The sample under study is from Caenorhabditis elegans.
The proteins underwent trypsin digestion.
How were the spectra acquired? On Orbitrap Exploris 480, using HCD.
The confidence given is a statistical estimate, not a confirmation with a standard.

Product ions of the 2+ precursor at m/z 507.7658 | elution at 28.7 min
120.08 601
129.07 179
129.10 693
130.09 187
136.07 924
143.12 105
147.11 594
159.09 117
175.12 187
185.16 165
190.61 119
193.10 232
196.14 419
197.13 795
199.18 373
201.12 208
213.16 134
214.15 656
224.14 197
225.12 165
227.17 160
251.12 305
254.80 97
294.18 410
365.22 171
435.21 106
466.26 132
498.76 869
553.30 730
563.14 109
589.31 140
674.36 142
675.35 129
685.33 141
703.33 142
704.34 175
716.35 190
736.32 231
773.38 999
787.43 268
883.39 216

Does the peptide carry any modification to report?
None to report.

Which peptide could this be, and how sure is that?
{"QIGYSTAFK": 0.99}

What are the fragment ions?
[(147.11, "y1"), (294.18, "y2"), (365.22, "y3"), (466.26, "y4"), (553.30, "y5"), (716.35, "y6"), (773.38, "y7"), (129.10, "y1-H2O"), (130.09, "y1-NH3"), (224.14, "b2-H2O"), (225.12, "b2-NH3"), (703.33, "b7-H2O"), (214.15, "a2"), (498.76, "precursor-H2O++"), (120.08, "F immonium"), (136.07, "Y immonium")]